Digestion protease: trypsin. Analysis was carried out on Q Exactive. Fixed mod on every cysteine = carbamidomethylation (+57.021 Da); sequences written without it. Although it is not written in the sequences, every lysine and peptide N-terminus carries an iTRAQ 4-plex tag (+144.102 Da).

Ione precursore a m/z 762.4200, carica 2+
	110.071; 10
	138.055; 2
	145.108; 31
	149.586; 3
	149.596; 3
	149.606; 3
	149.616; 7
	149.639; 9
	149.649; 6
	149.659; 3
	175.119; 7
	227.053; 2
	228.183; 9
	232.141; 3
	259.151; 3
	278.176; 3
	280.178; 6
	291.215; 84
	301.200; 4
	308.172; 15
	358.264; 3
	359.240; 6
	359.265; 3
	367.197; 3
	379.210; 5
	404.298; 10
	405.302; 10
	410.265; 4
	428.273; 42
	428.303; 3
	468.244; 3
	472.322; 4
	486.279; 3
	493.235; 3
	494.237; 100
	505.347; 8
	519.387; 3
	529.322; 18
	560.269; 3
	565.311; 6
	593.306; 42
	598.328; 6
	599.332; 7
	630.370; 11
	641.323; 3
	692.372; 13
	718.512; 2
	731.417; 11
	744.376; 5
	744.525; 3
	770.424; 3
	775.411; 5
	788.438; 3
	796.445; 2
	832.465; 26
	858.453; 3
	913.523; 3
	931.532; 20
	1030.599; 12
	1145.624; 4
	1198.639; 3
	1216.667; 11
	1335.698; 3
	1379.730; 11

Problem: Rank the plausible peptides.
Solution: YADVVTTTTHK
Certainty: very high, 99%

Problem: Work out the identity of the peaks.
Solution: [(291.215, "y1"), (428.273, "y2"), (529.322, "y3"), (630.370, "y4"), (731.417, "y5"), (832.465, "y6"), (931.532, "y7"), (1030.599, "y8"), (1145.624, "y9"), (1216.667, "y10"), (308.172, "b1"), (379.210, "b2"), (494.237, "b3"), (593.306, "b4"), (692.372, "b5"), (410.265, "y2-H2O"), (913.523, "y7-H2O"), (775.411, "b6-H2O"), (280.178, "a1"), (565.311, "a4"), (110.071, "immonium H"), (145.108, "intact tag")]